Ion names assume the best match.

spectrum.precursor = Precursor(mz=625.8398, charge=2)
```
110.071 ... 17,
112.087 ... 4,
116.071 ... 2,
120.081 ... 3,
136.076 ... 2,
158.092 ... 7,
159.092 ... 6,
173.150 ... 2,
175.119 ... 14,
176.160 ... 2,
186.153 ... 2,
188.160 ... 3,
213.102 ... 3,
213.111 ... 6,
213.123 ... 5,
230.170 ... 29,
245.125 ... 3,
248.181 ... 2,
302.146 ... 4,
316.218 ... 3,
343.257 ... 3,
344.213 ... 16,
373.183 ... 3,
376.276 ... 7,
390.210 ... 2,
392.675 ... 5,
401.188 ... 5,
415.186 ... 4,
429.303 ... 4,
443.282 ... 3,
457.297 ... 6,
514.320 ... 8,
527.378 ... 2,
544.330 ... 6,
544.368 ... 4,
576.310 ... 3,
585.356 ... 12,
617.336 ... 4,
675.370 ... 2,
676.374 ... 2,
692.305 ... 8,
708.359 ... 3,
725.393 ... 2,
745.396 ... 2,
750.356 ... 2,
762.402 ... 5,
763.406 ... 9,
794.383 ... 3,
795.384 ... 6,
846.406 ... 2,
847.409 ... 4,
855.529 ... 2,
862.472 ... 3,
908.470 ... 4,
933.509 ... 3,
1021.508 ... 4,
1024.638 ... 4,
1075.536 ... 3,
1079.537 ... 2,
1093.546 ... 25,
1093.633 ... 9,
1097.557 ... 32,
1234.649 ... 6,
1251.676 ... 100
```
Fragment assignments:
y1 +R: 175.119
y7: 794.383
b1 +[TMT6plex]-N: 344.213
b2 +L: 457.297
b3 +S: 544.330
b5 +AM[Oxidation]: 762.402
y1-NH3: 158.092
a1: 316.218
a2: 429.303
immonium R-NH3: 112.087
cleaved tag: 230.170
Proposed peptide: [TMT6plex]-NLSAM[Oxidation]NVTR, probability 0.85
Mods: a TMT 6/10/11-plex tag on the N-terminus and oxidation on M5 | Calculated mass: 1249.6652 Da | Precursor error: -0.1 ppm | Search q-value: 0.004 | Source protein: Structure-specific endonuclease subunit SLX4 (SLX4, Q8IY92) | Position in protein: 302-310 | Precursor neutral mass: 1249.665 Da | Order not fixed by the main ion series: A4-M5, N6-T8

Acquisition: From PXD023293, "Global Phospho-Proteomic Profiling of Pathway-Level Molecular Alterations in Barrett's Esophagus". The analysed material came from Homo sapiens. Sample conditions: material: esophageal biopsy; multiplexed: Barrett's esophagus, paired adjacent normal and non-Barrett's control biopsies. Protease: trypsin. The spectra were recorded on Q Exactive HF-X. Note that fragments of known charge are reported as if singly charged.